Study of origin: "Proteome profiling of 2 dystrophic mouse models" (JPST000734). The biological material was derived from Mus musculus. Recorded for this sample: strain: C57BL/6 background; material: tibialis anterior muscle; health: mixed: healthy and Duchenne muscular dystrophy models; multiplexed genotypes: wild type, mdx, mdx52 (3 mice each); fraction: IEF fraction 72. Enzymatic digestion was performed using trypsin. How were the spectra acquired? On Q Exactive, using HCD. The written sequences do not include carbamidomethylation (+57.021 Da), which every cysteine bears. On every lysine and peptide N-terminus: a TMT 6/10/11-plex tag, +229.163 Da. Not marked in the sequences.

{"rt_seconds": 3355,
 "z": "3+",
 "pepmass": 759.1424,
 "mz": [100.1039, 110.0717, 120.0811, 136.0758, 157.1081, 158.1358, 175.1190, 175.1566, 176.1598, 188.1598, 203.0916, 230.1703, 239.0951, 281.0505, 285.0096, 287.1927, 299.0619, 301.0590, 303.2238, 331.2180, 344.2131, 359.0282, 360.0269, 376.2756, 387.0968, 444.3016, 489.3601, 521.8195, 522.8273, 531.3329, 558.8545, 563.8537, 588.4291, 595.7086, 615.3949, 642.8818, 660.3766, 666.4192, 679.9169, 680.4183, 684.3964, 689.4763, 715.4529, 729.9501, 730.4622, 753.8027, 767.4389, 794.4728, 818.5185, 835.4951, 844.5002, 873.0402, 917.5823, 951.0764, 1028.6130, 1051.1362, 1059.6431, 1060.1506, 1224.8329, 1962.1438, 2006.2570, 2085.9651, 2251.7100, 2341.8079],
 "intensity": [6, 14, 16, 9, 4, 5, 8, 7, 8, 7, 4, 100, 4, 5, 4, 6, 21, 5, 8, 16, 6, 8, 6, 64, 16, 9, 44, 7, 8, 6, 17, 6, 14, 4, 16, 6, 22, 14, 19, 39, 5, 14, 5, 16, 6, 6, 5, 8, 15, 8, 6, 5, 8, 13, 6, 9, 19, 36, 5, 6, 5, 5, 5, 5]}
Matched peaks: whole tag = 230.1703 | a1 = 303.2238 | b1 = 331.2180 | y1 = 376.2756 | b2 = 444.3016 | y2 = 489.3601 | b3 = 531.3329 | b6 2+ = 558.8545 | y3 = 588.4291 | b7 2+ = 615.3949 | b4 = 660.3766 | b8 2+ = 679.9169 | y4 = 689.4763 | y5 = 818.5185 | b11-H2O 2+ = 835.4951 | b11 2+ = 844.5002 | y11 2+ = 873.0402 | y6 = 917.5823 | y7-H2O = 1028.6130
Peptide matches:
- TLSEVKLEVETVIK - 99%
Calculated monoisotopic mass: 2274.4019 Da | Precursor error: +1.5 ppm | Cleavages seen: 12 of 13 | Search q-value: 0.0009 | Protein: Utrophin (Utrn, E9Q6R7) | Residues: 1484-1497 | Species: Mus musculus | Order not shown by the fragments: V5-K6